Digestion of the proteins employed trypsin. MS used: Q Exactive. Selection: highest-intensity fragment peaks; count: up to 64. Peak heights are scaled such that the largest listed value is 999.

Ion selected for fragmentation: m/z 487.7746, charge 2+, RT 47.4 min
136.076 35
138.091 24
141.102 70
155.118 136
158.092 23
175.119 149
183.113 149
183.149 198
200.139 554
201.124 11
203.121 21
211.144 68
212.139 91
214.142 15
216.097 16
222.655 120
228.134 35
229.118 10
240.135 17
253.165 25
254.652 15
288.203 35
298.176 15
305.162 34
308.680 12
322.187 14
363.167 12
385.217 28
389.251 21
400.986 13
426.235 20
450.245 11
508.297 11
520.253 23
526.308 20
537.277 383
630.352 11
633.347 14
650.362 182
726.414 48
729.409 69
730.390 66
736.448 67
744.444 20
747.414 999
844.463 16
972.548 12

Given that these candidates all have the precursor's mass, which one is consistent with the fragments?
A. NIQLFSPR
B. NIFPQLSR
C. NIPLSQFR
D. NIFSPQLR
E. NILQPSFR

Selected: C, NIPLSQFR.

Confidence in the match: very high
Interpreted peaks: 175.119 is y1 | 322.187 is y2 | 450.245 is y3 | 537.277 is y4 | 650.362 is y5 | 747.414 is y6 | 228.134 is b2 | 158.092 is y1-17 | 305.162 is y2-17 | 520.253 is y4-17 | 729.409 is y6-18 | 730.390 is y6-17 | 200.139 is a2 | 183.113 is internal LS-18 | 183.149 is internal IP-28 | 201.124 is internal LS | 211.144 is internal IP | 216.097 is internal SQ | 298.176 is internal PLS | 363.167 is internal SQF | 426.235 is internal PLSQ